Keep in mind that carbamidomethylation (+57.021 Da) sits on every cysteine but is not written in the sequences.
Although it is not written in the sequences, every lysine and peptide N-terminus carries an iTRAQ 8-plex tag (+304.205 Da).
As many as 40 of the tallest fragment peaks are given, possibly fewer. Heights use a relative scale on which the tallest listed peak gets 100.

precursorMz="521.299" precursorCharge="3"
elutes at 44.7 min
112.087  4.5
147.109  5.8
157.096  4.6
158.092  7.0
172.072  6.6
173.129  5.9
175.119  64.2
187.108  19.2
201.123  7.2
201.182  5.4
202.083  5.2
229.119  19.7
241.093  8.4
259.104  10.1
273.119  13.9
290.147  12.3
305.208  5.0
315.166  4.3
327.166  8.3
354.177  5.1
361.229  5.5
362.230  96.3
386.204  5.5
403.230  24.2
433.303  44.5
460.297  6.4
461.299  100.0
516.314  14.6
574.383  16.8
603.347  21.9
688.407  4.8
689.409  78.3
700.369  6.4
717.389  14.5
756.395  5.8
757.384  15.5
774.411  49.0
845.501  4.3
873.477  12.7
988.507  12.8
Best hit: GVIDVGNSLIDR [99%]
Modifications: only the fixed ones
Elemental formula: C60[13C]7H116N19[15N]O22
Monoisotopic mass: 1560.8778 Da
Intensity explained: 91%
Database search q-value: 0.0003
Stretches of unproven order: none
Annotation: 175.119 [y1]; 290.147 [y2]; 403.230 [y3]; 516.314 [y4]; 603.347 [y5]; 717.389 [y6]; 774.411 [y7]; 873.477 [y8]; 988.507 [y9]; 362.230 [b1]; 461.299 [b2]; 574.383 [b3]; 689.409 [b4]; 845.501 [b6]; 158.092 [y1-NH3]; 273.119 [y2-NH3]; 386.204 [y3-NH3]; 700.369 [y6-NH3]; 756.395 [y7-H2O]; 757.384 [y7-NH3]; 433.303 [a2]; 157.096 [internal VG]; 172.072 [internal GN]; 173.129 [internal SL-CO]; 201.123 [internal SL]; 202.083 [internal NS]; 229.119 [internal ID]; 241.093 [internal GNS-H2O]; 259.104 [internal GNS]; 315.166 [internal NSL]; 112.087 [imm(R-NH3)]

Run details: Sample species: Capra hircus. Sample details: strain: Anhui white goat; material: ovary; itraq mix: prepubertal and pubertal ovaries. Digestion of the proteins employed trypsin. Tandem mass spectra were obtained on Q Exactive HF.